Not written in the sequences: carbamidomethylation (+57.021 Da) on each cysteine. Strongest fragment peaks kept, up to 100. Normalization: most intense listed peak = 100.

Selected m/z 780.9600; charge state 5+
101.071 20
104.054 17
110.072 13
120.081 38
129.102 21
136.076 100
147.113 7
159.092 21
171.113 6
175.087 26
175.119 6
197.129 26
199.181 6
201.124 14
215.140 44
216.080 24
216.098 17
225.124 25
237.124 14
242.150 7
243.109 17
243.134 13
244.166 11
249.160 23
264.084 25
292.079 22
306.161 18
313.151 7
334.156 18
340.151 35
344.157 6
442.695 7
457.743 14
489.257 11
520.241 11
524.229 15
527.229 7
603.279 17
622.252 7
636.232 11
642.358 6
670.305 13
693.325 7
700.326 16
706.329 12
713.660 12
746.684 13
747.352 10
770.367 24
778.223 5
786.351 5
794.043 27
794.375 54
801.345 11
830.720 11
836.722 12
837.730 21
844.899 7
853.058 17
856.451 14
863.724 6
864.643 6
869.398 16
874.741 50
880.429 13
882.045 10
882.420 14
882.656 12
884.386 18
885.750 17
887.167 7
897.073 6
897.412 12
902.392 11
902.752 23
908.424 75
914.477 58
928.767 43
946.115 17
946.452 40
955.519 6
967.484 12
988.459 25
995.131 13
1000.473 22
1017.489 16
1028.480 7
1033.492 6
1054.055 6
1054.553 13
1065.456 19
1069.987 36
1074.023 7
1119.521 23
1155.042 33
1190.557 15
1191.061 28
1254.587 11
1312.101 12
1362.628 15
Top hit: ELDPTNMTYITNQAAVYFEKGDYNKCRELCEK
Confidence: 90%
PTMs: only the fixed ones
Molecular formula: C168H258N44O57S3
Mass error: -4.3 ppm
Intensity explained: 54%
Bond coverage: 16 of 31
Protein's organism: Homo sapiens
Measured neutral mass: 3899.764 Da
Residues the ladder does not order: E1-L2, D3-N6, F18-K20, G21-D22, Y23-E31
Fragment annotation: immonium Q (101.071), immonium M (104.054), immonium F (120.081), y1-H2O (129.102), immonium Y (136.076), y1 (147.113), int AV (171.113), a2 (215.140), int TN (216.098), b2-H2O (225.124), int AAV (242.150), int NQ (243.109), b2 (243.134), int PTN (313.151), b3-H2O (340.151), int TNQ (344.157), b6 (670.305), y10 2+ (700.326), y16 3+ (713.660), y17 3+ (746.684), y18 3+ (770.367), y12 2+ (786.351), y19 3+ (794.043), y19 3+ 13C (794.375), b7 (801.345), y20 3+ (836.722), y21 3+ (874.741), b8-H2O (884.386), b8 (902.392), y22 3+ (908.424), y23 3+ (946.115), y23 3+ 13C (946.452), y15 2+ (988.459), y24 3+ (1000.473), b9 (1065.456), y16 2+ (1069.987), y17 2+ (1119.521), y18 2+ (1155.042), y19 2+ (1190.557), y19 2+ 13C (1191.061), y20 2+ (1254.587)

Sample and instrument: Organism of origin: Homo sapiens. The digesting enzyme was trypsin. The fragments were produced by HCD.